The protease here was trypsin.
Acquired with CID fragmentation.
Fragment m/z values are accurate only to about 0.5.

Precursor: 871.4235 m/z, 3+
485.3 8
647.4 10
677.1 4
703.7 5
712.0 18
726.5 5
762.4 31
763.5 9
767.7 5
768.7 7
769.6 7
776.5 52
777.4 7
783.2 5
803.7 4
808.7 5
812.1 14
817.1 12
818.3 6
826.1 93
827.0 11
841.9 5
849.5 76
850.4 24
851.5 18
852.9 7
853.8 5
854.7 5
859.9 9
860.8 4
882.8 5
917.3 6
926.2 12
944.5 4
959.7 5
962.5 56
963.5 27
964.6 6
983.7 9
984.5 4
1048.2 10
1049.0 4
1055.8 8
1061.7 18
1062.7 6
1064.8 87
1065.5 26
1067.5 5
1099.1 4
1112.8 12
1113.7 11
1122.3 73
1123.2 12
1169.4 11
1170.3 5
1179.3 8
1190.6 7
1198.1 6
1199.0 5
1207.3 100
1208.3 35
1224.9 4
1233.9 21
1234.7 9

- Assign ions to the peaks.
  - y5, 647.4
- y6, 762.4
- y7, 849.5
- y8, 962.5
- y9, 1061.7
- y10, 1190.6
- y16^2, 959.7
- y18^2, 1064.8
- y19^2, 1122.3
- y21^2, 1207.3
- b5, 485.3
- b13^2, 712.0
- b14^2, 776.5
- b15^2, 826.1
- b17^2, 926.2
- b18^2, 983.7
- b19^2, 1048.2
- b20^2, 1112.8
- b21^2, 1169.4
- b22^2, 1233.9
- y8-18, 944.5
- b15-18^2, 817.1
- y6 M+1, 763.5
- y7 M+1, 850.4
- y8 M+1, 963.5
- y9 M+1, 1062.7

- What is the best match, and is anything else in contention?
  #1 AQGLDPLRPESEEEVLSDEELEK (0.99)

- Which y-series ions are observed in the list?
  y5, y6, y7, y8, y9, y10, y16, y18, y19 and y21.